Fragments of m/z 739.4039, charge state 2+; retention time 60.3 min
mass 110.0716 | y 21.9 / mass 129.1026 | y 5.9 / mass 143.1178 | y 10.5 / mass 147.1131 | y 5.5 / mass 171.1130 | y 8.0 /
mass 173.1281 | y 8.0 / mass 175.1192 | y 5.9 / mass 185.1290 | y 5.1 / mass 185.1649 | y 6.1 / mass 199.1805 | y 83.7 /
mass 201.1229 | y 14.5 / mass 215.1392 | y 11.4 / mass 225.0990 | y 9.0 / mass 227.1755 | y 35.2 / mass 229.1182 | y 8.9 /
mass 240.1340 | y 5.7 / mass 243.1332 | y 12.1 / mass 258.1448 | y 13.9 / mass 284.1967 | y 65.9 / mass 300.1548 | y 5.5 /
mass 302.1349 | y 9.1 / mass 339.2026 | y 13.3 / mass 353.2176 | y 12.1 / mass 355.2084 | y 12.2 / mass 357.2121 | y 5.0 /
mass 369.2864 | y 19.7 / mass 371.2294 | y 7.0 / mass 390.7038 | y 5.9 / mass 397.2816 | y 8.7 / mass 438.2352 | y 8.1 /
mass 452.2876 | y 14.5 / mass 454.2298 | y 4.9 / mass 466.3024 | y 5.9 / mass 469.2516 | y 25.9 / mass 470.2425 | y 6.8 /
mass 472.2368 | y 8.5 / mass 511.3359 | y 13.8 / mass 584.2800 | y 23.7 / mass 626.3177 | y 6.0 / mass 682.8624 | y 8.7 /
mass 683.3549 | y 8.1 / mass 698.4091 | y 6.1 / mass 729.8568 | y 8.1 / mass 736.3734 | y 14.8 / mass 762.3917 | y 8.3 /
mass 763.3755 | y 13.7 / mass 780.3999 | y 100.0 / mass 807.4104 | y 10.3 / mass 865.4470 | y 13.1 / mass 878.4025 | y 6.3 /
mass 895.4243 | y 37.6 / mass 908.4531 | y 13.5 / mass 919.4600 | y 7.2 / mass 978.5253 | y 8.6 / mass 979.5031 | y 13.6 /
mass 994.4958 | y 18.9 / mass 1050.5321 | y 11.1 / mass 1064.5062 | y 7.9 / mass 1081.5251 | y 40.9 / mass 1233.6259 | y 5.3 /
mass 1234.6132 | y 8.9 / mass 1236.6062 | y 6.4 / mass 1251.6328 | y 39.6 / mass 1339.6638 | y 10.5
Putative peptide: IIGLSVDPVDNHAK
Assignment confidence: secure, 99%
Modified residues: none | Molecular formula: C65H108N18O21 | Monoisotopic mass: 1476.7936 Da | Measured neutral mass: 1476.793 Da
Labelled peaks: imm(H) at 110.0716, y1-H2O at 129.1026, internal IG-CO at 143.1178, y1 at 147.1131, internal IG at 171.1130, a2 at 199.1805, y2-NH3 at 201.1229, b2 at 227.1755, internal GLS-H2O at 240.1340, internal GLS at 258.1448, b3 at 284.1967, internal SVD at 302.1349, y3 at 355.2084, internal GLSV at 357.2121, a4 at 369.2864, internal IGLS at 371.2294, y7++ at 390.7038, b4 at 397.2816, b5-H2O at 466.3024, y4 at 469.2516, y5 at 584.2800, y12++ at 626.3177, y13++ at 682.8624, b7 at 698.4091, y7-H2O at 762.3917, y7-NH3 at 763.3755, y7 at 780.3999, y8-NH3 at 878.4025, y8 at 895.4243, y9 at 994.4958, y10-NH3 at 1064.5062, y10 at 1081.5251, y12-H2O at 1233.6259, y12-NH3 at 1234.6132, y12 at 1251.6328
Probable second peptide in the scan: IEEELGDAAIYAGK, charge 2, m/z 739.87; its peaks: b2 at 243.1332, y4 at 438.2352, y9 at 865.4470, y10 at 978.5253, y12 at 1236.6062

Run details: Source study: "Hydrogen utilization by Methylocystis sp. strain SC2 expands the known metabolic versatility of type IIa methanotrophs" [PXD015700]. The sample was taken from Methylocystis hydrogenophila. Cell pellets lysed by sonication in 2% sodium deoxycholate with TCEP at 95 °C, alkylated with iodoacetamide, digested with LysC and trypsin, SDC removed with TFA, C18 desalted; label-free LC-MS/MS on Q Exactive. Recorded for this sample: strain: SC2; material: cells. The digesting enzyme was trypsin. Acquired on Q Exactive.